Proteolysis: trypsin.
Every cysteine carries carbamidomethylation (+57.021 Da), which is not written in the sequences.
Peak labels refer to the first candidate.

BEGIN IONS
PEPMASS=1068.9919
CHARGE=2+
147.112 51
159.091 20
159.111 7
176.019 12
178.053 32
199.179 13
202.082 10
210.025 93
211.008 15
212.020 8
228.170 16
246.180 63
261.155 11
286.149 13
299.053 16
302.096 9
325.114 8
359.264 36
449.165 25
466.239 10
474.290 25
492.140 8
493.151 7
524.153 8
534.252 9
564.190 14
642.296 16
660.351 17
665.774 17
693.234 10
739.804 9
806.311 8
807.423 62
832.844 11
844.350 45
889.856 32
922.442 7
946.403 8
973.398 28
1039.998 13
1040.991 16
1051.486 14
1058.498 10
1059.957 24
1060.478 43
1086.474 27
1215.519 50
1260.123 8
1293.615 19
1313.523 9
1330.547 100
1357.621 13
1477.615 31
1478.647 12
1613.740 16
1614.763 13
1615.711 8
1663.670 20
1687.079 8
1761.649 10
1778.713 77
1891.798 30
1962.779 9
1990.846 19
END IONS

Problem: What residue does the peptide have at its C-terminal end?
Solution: Lysine, symbol K.

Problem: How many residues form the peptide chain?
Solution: Residue count: 19.

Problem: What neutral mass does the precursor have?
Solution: Multiplying (m/z − 1.00728) by 2 gives a neutral mass of 2135.969 Da.

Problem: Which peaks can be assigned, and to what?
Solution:
y1: 147.112
int(NS): 202.082
y2-H2O: 228.170
y2: 246.180
b2: 286.149
int(GED): 302.096
y3: 359.264
int(EDFG): 449.165
y4: 474.290
b6: 642.296
y6: 660.351
b12++: 665.774
y7: 807.423
b8: 844.350
b16++: 889.856
y8: 922.442
b17++: 946.403
b9: 973.398
y9: 1051.486
precursor-NH3++: 1060.478
b10: 1086.474
b11: 1215.519
y11: 1293.615
b12-NH3: 1313.523
b12: 1330.547
b13: 1477.615
y13-NH3: 1478.647
b15: 1663.670
b16-NH3: 1761.649
b16: 1778.713
b17: 1891.798
b18: 1990.846

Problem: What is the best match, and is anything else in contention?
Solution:
- REGNANSDEIEDFGEDIVK [0.99]

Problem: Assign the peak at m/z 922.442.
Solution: Assignment for m/z 922.442: y8, i.e. the last 8 residues (DFGEDIVK), charge 1+.